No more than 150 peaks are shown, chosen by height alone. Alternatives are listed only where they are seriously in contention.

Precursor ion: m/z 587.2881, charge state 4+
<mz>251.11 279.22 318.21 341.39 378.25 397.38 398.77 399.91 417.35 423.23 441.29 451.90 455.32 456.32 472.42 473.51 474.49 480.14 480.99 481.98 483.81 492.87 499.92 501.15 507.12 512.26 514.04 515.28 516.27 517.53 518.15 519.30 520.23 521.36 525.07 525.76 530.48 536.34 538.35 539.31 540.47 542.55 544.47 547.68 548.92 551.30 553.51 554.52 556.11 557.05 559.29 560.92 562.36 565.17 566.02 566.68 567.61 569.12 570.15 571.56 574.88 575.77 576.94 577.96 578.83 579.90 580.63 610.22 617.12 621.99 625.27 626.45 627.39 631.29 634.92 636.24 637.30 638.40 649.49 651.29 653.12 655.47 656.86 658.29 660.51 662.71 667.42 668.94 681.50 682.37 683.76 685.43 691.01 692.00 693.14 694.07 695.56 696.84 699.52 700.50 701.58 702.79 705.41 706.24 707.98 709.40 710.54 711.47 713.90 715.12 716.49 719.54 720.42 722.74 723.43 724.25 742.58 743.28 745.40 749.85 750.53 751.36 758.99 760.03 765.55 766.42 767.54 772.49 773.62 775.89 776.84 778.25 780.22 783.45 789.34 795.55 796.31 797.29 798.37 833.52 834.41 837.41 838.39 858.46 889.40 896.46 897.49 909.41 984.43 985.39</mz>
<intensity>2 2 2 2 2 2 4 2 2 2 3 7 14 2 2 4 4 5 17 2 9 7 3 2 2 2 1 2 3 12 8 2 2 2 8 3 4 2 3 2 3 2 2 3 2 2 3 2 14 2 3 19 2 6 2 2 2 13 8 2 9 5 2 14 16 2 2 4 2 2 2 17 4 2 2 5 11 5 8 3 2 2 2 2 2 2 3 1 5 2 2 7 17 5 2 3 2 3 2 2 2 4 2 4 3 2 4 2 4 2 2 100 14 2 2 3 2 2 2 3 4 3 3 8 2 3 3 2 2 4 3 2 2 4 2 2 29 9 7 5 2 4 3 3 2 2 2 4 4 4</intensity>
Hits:
  HTIEEADIGEDSFPHVPIPSR (confidence 0.99)
Modified residues: none
Monoisotopic mass: 2345.1288 Da
Backbone bonds with an ion: 8 of 20
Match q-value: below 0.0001
Order not shown by the fragments: H1-E4, E5-A6, D11-S12, F13-V16, P17-R21
Labelled peaks: 480.99 b4, 481.98 b4 isotope, 483.81 b9^2+, 517.53 y14^3+, 525.07 y9^2+, 556.11 y15^3+, 569.12 y5, 626.45 y11^2+, 691.01 y12^2+, 719.54 y13^2+, 796.31 b7, 797.29 b7 isotope

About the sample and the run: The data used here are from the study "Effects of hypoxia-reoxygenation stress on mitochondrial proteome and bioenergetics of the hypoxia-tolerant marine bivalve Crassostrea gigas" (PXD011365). The sample originates from Magallana gigas. Sample conditions: material: gill mitochondria; extract: phosphoprotein-enriched mitochondrial proteins. Proteolytic enzyme: trypsin. Fragment m/z values are accurate only to about 0.5.